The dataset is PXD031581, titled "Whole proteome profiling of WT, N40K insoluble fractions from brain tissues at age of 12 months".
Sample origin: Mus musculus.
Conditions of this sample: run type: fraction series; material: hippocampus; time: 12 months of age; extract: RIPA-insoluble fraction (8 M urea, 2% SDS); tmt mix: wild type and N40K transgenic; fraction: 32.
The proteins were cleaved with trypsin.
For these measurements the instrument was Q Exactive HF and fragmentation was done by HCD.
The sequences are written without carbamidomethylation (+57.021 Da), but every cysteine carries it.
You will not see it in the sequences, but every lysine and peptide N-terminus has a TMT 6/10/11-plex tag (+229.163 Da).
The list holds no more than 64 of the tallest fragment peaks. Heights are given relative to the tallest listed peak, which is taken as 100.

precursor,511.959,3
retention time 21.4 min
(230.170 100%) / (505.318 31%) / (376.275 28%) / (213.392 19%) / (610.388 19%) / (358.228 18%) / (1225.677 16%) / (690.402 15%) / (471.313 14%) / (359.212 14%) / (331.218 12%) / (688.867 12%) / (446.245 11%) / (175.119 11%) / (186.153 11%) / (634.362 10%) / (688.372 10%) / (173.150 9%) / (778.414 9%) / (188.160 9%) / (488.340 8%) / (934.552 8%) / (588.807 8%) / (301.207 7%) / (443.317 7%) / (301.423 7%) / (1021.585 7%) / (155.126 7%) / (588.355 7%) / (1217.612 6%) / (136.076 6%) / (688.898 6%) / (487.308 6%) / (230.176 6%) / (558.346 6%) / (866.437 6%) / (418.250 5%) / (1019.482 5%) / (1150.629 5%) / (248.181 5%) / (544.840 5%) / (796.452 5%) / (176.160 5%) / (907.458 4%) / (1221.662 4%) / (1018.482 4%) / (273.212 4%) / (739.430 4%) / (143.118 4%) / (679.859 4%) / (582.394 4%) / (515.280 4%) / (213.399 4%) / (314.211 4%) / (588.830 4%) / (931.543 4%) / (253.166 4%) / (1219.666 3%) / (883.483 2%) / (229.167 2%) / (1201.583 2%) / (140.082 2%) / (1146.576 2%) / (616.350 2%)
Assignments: y1 +K 376.275; y2 +E 505.318; y2++ 253.166; y3 +E 634.362; y5 +GS 778.414; y6 +E 907.458; y8++ +LR 588.830; b1 +A 301.207; b2 +G 358.228; b3 +L 471.313; b4++ +R 314.211; b8++ 515.280; y2-H2O 487.308; y3-H2O 616.350; b4-NH3 610.388; b5-NH3 739.430; b6-NH3 796.452; b7-NH3 883.483; a1 273.212; a3 443.317; cleaved tag 230.170
Match: AGLREGSEEK (almost certain)
Mods: only the fixed ones
Calculated mass: 1532.8564 Da
Explained intensity: 49%
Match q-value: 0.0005
From protein: Band 4.1-like protein 1 (Epb41l1, Q9Z2H5)
Protein positions: 558-567
Species: Mus musculus
Precursor neutral mass: 1532.855 Da